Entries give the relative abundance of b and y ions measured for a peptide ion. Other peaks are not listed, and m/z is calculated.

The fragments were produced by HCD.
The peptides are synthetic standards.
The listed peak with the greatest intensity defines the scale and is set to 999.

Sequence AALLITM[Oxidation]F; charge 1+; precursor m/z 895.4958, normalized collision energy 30
143.081 20 b2
256.166 999 b3
313.122 270 y2
369.250 829 b4
414.169 400 y3
482.334 120 b5
527.253 70 y4
583.381 60 b6
640.337 30 y5
730.417 20 b7

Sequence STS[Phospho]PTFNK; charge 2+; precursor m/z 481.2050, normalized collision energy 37
147.113 639 y1
189.087 619 b2
261.156 879 y2
303.666 250 y5++
356.085 80 b3
408.224 789 y3
509.272 420 y4
606.325 999 y5

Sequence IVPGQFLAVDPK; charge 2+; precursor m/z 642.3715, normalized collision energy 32
147.113 60 y1
213.160 140 b2
244.166 999 y2
359.193 60 y3
458.261 30 y4
529.298 110 y5
536.295 529 y10++
585.830 10 y11++
642.382 160 y6
789.451 150 y7
917.509 60 y8
974.531 170 y9
1071.583 380 y10